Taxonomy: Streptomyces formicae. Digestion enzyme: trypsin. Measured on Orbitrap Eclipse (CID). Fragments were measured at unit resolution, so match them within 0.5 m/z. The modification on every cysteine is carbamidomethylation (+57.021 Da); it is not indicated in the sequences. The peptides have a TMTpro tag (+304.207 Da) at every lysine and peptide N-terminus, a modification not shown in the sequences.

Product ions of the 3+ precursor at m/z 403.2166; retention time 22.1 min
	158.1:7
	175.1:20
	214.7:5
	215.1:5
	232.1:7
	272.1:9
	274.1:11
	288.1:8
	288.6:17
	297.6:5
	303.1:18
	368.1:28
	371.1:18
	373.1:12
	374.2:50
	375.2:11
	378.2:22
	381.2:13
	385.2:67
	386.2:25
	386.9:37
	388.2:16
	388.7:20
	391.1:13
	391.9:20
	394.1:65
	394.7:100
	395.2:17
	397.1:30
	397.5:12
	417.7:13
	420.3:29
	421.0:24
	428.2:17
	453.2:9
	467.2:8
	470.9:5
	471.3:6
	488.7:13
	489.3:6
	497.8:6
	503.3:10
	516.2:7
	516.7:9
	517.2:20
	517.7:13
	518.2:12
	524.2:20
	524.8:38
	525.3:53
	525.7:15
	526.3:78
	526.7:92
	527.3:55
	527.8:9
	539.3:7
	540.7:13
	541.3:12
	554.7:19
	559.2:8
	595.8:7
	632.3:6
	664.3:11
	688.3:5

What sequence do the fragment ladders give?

The precursor is at m/z 403.2166, its charge is 3+, and its neutral mass is 1206.628 Da.

y ladder (C-terminus first), start = water + proton (19.018):
y1 175.1: +156.1 = R
y2 232.1: +57.0 = G
y3 303.1: +71.0 = A
y4 374.2: +71.1 = A
y5 503.3: +129.1 = E
y6 632.3: +129.0 = E
The last y ion falls 575.3 short of MH+, which corresponds to perhaps D + R, after taking off the terminal +304.21 (order unknown)

That gives [575.3]EEAAGR; these steps do not settle the rest.

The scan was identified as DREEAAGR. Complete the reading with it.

575.3 = (+304.21)-DR (calculated 575.335)
Total: 1206.628 Da calculated, 1206.628 Da from the precursor.

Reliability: 0.99
Peak annotations: 158.1 [y_1-NH3] | 175.1 [y_1] | 215.1 [y_2-NH3] | 232.1 [y_2] | 288.6 [b_2 2+] | 303.1 [y_3] | 374.2 [y_4] | 375.2 [y_4 iso1] | 394.7 [y_7 2+] | 397.5 [parent-H2O 3+] | 417.7 [b_4 2+] | 420.3 [b_1] | 453.2 [b_5 2+] | 488.7 [b_6 2+] | 503.3 [y_5] | 517.2 [b_7 2+] | 559.2 [b_2-NH3] | 632.3 [y_6] | 688.3 [b_3-NH3]